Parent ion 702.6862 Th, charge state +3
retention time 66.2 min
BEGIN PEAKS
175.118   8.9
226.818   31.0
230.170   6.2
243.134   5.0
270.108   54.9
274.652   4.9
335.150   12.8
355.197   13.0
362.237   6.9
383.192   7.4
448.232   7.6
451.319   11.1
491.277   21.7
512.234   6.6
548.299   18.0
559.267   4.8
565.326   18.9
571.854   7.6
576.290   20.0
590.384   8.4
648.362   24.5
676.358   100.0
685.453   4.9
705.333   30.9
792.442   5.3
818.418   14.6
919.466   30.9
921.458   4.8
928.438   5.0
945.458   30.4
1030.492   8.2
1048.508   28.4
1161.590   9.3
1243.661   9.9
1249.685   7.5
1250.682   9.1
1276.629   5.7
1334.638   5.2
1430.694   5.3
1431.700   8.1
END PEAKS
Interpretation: [TMTpro]-GEGQPGDIETLEQLC[Carbamidomethyl]R
Conf.: 99%
Mods: a TMTpro tag on the N-terminus and carbamidomethylation on C15
Chemical formula: C81[13C]7H145N23[15N]2O32S
Precursor mass error: -0.8 ppm
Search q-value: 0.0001
Measured neutral mass: 2105.037 Da
Order not shown by the fragments: P5-G6
Fragment annotation: 676.358 b4 | 270.108 int. PGD | 705.333 y5 | 919.466 y7 | 945.458 b7 | 1048.508 y8 | 648.362 a4 | 491.277 b2 | 576.290 y4 | 548.299 b3 | 818.418 y6 | 335.150 y2 | 1161.590 y9 | 175.118 y1 | 1030.492 y8-H2O | 1431.700 y12 isotope | 448.232 y3 | 383.192 int. PGDI | 362.237 b1 | 512.234 int. PGDIE | 1276.629 y10 | 1430.694 y12 | 243.134 int. IE | 928.438 b7-NH3 | 559.267 y4-NH3

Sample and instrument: The digestion used trypsin. The experiment used Orbitrap Fusion Lumos as its mass spectrometer.